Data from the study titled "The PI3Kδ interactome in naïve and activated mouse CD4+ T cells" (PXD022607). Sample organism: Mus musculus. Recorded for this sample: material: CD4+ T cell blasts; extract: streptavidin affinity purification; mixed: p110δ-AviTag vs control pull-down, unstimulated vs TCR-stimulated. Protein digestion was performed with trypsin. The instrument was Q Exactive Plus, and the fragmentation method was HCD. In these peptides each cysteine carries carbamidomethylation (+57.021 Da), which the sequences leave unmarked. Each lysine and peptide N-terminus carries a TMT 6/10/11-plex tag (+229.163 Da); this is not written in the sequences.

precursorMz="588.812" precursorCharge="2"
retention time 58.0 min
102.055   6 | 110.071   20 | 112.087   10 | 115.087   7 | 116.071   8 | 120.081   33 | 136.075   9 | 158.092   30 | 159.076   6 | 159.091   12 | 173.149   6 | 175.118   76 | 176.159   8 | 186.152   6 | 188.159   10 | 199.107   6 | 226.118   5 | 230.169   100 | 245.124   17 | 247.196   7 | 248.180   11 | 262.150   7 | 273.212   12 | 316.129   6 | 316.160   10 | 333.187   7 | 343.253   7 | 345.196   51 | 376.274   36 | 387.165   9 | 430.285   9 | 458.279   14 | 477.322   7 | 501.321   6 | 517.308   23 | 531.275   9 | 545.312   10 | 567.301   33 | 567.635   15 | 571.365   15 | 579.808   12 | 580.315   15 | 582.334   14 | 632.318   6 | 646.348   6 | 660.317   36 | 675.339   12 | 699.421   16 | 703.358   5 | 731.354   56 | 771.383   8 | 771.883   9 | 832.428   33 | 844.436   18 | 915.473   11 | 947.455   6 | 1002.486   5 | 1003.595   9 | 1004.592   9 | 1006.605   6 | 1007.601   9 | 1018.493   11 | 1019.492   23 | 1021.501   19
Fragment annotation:
m/z 102.055: immonium E
m/z 112.087: immonium R-NH3
m/z 158.092: y1-NH3
m/z 159.076: int AS
m/z 159.091: immonium W
m/z 175.118: y1
m/z 230.169: cleaved tag
m/z 245.124: y2-NH3
m/z 262.150: y2
m/z 316.129: int WE
m/z 316.160: y3-NH3
m/z 333.187: y3
m/z 345.196: b1
m/z 387.165: int WEA
m/z 517.308: y5
m/z 531.275: b2
m/z 579.808: precursor-H2O++
m/z 580.315: precursor-H2O++ isotope
m/z 632.318: a3
m/z 646.348: y6
m/z 660.317: b3
m/z 703.358: a4
m/z 731.354: b4
m/z 832.428: y7
m/z 844.436: b5
m/z 915.473: b6
Peptide candidates:
- DWEAIASR | 99%
Theoretical neutral mass: 1175.6138 Da | Cleavages seen: 7 of 7 | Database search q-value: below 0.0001 | From protein: YLP motif-containing protein 1 (Ylpm1, Q9R0I7) | Protein positions: 1309-1316 | Species: Mus musculus